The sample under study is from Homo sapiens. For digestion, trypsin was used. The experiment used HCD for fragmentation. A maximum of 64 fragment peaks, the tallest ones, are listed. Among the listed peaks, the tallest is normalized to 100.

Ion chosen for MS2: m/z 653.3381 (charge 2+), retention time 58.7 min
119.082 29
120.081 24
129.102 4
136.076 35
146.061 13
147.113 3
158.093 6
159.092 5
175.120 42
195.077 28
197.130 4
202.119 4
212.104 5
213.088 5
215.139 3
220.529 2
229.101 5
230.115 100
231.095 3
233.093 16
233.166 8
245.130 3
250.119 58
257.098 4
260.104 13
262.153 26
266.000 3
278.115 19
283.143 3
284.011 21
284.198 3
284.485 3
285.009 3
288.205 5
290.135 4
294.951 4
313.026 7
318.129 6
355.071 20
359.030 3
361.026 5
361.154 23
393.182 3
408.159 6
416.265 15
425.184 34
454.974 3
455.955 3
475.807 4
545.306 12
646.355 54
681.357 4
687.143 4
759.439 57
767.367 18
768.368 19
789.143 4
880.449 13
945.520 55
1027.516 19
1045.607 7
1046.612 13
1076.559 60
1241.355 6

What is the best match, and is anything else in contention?
TQMWLTEQLR - very high

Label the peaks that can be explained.
158.093 is y_1-17, 159.092 is immonium W, 175.120 is y_1, 197.130 is internal LT-18, 202.119 is a_2, 212.104 is b_2-18, 213.088 is b_2-17, 215.139 is internal LT, 230.115 is b_2, 288.205 is y_2, 290.135 is internal MW-28, 318.129 is internal MW, 361.154 is b_3, 416.265 is y_3, 545.306 is y_4, 646.355 is y_5, 759.439 is y_6, 945.520 is y_7, 1076.559 is y_8
Likely interfering peptide: NYFLLSSSMDK (2+), giving 147.113 is y_1, 278.115 is b_2, 393.182 is y_3, 425.184 is b_3, 767.367 is y_7, 880.449 is y_8, 1027.516 is y_9